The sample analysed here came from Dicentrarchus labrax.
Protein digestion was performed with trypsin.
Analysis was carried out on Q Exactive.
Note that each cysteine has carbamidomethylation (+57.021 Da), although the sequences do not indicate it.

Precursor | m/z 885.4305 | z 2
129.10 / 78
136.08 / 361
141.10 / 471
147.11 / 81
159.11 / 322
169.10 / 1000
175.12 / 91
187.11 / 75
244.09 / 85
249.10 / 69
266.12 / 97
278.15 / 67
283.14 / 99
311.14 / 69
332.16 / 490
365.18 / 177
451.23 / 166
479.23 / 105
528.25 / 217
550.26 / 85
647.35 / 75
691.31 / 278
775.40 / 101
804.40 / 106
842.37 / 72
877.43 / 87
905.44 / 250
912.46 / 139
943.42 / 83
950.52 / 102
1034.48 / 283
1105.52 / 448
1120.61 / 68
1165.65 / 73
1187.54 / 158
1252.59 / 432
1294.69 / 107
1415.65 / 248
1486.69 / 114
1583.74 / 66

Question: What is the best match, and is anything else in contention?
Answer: SVPAYFAETLYYAM[+15.9949]K 0.99

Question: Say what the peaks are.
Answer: 129.10 y1-H2O | 136.08 Imm-Y | 147.11 y1 | 159.11 a2 | 169.10 b2-H2O | 187.11 b2 | 283.14 int(YF-CO) | 311.14 int(YF) | 332.16 int(PAY) | 365.18 y3 | 479.23 int(PAYF) | 528.25 y4 | 550.26 int(PAYFA) | 691.31 y5 | 804.40 y6 | 905.44 y7 | 1034.48 y8 | 1105.52 y9 | 1252.59 y10 | 1415.65 y11 | 1486.69 y12 | 1583.74 y13

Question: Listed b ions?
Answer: b2.

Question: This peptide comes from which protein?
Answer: Annexin (anxa5b, A0A8C4I3G3), residues 242 to 256.

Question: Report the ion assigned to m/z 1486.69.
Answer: mz=1486.69; ion=y12; description=the last 12 residues (AYFAETLYYAMK), charge 1+

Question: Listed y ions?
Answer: y1, y3, y4, y5, y6, y7, y8, y9, y10, y11, y12 and y13.